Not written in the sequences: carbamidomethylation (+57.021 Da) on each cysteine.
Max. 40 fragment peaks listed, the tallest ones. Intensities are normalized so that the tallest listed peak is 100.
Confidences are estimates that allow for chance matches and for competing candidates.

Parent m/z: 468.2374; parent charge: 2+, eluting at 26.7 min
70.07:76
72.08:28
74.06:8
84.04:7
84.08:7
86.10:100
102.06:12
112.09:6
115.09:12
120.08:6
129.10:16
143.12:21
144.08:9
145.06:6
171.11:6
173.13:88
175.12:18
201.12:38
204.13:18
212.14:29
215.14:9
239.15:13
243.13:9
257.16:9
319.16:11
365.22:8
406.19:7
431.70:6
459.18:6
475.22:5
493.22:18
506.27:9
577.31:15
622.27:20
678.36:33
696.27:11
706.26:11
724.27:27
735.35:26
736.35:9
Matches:
- SLLESSDGK (prob. 99%)
Mods: none; Mass error: -0.5 ppm; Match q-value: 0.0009; Source protein: Keratin, type I cytoskeletal 39 (KRT39, Q6A163); Location: 398-406; Species: Homo sapiens; Neutral mass: 934.460 Da; Residues the ladder does not order: S1-L2, G8-K9
Peak annotations:
84.04,imm. E-H2O
84.08,imm. K-NH3
86.10,imm. L/I
102.06,imm. E
129.10,y1-H2O+
173.13,a2+
201.12,b2+
204.13,y2+
215.14,internal LE-CO
243.13,internal LE
319.16,y3+
406.19,y4+
475.22,y5-H2O+
493.22,y5+
622.27,y6+
735.35,y7+

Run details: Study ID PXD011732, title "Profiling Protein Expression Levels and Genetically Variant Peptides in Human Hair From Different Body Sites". Derived from Homo sapiens. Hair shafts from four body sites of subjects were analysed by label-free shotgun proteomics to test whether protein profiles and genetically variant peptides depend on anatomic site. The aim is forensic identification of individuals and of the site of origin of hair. Proteins were digested with trypsin. Fragmentation by HCD; spectra measured on Q Exactive.